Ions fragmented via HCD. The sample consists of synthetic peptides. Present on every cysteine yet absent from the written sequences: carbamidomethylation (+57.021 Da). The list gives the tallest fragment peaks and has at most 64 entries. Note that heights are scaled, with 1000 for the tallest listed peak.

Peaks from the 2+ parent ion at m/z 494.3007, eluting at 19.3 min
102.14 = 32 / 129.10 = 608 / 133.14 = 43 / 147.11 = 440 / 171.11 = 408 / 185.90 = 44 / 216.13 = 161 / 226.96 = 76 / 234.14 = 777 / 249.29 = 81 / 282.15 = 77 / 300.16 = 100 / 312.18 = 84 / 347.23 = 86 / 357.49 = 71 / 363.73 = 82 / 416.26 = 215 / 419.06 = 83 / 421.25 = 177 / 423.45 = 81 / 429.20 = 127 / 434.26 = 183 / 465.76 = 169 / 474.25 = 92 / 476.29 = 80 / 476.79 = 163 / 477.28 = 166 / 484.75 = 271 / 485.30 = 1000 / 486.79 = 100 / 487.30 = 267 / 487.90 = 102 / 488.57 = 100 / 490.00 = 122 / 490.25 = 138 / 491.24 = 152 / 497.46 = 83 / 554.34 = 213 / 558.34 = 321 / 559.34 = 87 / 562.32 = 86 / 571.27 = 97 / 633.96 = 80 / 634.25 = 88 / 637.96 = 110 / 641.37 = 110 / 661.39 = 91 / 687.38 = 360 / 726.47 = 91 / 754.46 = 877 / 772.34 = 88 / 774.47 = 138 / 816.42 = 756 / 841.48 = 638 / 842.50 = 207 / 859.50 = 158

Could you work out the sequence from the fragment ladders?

The precursor, m/z 494.3007 with charge state 2+, has neutral mass 986.587 Da.

y series, C-terminal end first, starting from the mass of water plus a proton (19.018):
y1 147.11: +128.09 = K
y2 234.14: +87.03 = S
y3 347.23: +113.09 = L/I
y4 434.26: +87.03 = S
y5 562.32: +128.06 = Q
y6 661.39: +99.07 = V
y7 774.47: +113.08 = L/I
Delta mass, final y ion to intact peptide (MH+): 213.12 = possibly G + R, or N + V

With a proton (1.007) as the starting point, the b ladder from the N-terminus reads:
b? 554.34: +553.33 = an unassigned stretch
b? 641.37: +87.03 = S
b? 754.46: +113.09 = L/I
b? 841.48: +87.02 = S
Whole peptide (MH+, less water) minus the last b ion: 128.10 = K

Together the steps give {213.12}LVQSLSK, with each open stretch written as its mass. L stands for leucine or isoleucine, which have the same mass.

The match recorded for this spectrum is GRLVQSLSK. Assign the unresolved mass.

GR accounts for the 213.12 gap (calc. 213.123).
Its calculated mass is 986.587 Da, and the precursor gives 986.587.

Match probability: 99%
Annotation:
y1: 147.11
y2: 234.14
y3: 347.23
y4: 434.26
y5: 562.32
y6: 661.39
y7: 774.47
b5: 554.34
b6: 641.37
b7: 754.46
b8: 841.48
b8²⁺: 421.25
y1-H2O: 129.10
y2-H2O: 216.13
b6-H2O²⁺: 312.18
a7: 726.47
p-H2O²⁺: 485.30